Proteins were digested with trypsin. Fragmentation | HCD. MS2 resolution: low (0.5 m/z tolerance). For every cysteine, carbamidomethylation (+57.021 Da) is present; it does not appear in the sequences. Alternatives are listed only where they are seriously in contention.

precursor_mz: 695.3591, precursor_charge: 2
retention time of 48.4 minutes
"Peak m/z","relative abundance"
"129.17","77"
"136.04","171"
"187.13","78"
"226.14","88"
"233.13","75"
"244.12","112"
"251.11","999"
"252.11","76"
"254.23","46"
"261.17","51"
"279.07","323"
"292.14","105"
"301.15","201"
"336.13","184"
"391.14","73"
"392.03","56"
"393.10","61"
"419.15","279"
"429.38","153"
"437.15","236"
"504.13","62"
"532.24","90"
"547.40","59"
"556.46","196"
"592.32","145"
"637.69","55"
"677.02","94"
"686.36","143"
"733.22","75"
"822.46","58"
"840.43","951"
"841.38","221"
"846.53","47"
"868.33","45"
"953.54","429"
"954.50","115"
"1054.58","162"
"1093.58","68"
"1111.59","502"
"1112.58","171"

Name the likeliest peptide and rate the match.
DYGTIFTYKGPK
Probability correct: 0.99

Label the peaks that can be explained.
y1-H2O	129.17
imm(Y)	136.04
y2-H2O	226.14
y2	244.12
a2	251.11
b2-H2O	261.17
b2	279.07
y3	301.15
b3	336.13
b4-H2O	419.15
y4	429.38
b4	437.15
b5-H2O	532.24
y10-H2O^2	547.40
y10^2	556.46
y5	592.32
y11^2	637.69
parent-H2O^2	686.36
y7-H2O	822.46
y7	840.43
y7 M+1	841.38
y8	953.54
y8 M+1	954.50
y9	1054.58
y10-H2O	1093.58
y10	1111.59
y10 M+1	1112.58